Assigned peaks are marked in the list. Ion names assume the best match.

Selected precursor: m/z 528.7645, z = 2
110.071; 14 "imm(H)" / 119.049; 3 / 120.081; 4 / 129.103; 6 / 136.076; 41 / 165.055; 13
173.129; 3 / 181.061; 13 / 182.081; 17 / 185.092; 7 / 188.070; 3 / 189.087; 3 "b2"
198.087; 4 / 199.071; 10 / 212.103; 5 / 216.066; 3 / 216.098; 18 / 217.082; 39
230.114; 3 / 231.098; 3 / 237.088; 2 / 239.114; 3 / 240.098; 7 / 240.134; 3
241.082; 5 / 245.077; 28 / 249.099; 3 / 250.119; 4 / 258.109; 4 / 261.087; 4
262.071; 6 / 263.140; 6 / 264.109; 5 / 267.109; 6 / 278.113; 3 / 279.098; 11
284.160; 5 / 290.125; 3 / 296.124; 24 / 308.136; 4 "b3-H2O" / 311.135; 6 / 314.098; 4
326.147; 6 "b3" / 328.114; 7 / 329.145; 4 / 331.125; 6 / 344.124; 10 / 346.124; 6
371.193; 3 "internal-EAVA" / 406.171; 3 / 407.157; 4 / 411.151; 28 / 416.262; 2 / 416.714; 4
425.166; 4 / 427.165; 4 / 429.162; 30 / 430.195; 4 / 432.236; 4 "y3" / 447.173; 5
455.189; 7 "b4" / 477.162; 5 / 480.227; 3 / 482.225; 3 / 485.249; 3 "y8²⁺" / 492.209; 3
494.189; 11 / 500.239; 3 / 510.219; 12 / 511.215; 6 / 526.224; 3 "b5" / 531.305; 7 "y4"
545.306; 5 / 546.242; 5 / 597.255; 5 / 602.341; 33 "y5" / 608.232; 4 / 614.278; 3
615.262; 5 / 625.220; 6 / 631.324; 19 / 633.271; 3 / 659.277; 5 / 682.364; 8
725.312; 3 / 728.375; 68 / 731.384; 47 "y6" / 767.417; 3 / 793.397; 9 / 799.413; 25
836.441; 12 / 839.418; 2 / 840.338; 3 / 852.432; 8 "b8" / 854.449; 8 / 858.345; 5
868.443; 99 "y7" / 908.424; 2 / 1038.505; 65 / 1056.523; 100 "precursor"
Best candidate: STHEAVARW
Match confidence: firm, 99%
Alternatives: none found
Molecular formula: C46H69N15O14
Calculated mass: 1055.5148 Da
Precursor mass error: -0.4 ppm
Matched intensity: 30%
Cleavages seen: 7 of 8
Protein: Protein phosphatase 1 regulatory subunit 3D (PPP1R3D, O95685)
Observed mass: 1055.514 Da
Probable co-eluting peptide: DETTVSQNY/2 at m/z 528.73, with y1 = 182.081, b2 = 245.077, y2 = 296.124, b3 = 346.124, b4 = 447.173, y4 = 511.215, b5 = 546.242, b6 = 633.271

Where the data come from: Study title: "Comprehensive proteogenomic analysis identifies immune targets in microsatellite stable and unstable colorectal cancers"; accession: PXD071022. The material is from Homo sapiens. HLA class I immunopeptidomics of primary colorectal tumours was combined with matched RNA-seq. The aim was to find tumour-associated and aberrantly expressed tumour-specific antigens, and to test whether microsatellite-stable tumours are antigen poor compared with microsatellite-unstable ones. Each tumour gave one immunoprecipitation, injected twice. Conditions of this sample: material: primary tumor tissue (large intestine); clinical group: colorectal adenocarcinoma; extract: HLA class I peptides (W6/32 immunoprecipitation). Protease: none. Instrument | Orbitrap Ascend.